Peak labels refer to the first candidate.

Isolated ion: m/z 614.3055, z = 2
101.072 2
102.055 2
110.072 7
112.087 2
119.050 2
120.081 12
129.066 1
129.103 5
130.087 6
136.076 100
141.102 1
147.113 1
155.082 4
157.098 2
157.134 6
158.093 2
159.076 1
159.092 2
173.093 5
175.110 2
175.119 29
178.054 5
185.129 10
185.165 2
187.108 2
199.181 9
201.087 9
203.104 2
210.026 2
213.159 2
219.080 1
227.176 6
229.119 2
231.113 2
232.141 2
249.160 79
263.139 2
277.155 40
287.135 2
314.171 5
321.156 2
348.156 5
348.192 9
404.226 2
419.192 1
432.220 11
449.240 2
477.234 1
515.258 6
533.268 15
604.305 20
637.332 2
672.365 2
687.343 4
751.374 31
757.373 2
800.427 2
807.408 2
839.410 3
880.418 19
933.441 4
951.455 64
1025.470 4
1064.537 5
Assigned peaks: 175.119 is y1 +R | 432.220 is y4 +GAE | 533.268 is y5 +T | 604.305 is y6 +A | 751.374 is y7 +F | 880.418 is y8 +E | 951.455 is y9 +A | 1064.537 is y10 +L | 277.155 is b2 +YL | 348.192 is b3 +A | 477.234 is b4 +E | 158.093 is y1-NH3 | 287.135 is y2-NH3 | 515.258 is y5-H2O | 933.441 is y9-H2O | 249.160 is a2 | 449.240 is a4 | 101.072 is int. GA-CO | 129.066 is int. GA | 155.082 is int. AT-H2O | 157.134 is int. LA-CO | 159.076 is int. TG | 173.093 is int. AT | 185.129 is int. LA | 201.087 is int. AE | 314.171 is int. LAE | 348.156 is int. AEF | 419.192 is int. AEFA | 102.055 is E immonium | 112.087 is R-NH3 immonium | 120.081 is F immonium | 136.076 is Y immonium
Suggested sequence: YLAEFATGAER, probability 0.99
Precursor mass error: +2.7 ppm | Intensity explained: 85% | Bond coverage: 8 of 10 | Precursor neutral mass: 1226.596 Da

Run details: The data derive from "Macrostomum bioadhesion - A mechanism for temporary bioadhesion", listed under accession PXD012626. The sample was prepared from Macrostomum lignano. The sample: strain: DV1; material: tail tissue; extract: deglycosylated. Digestion was done with trypsin. Precursors were fragmented using HCD; instrument: Q Exactive.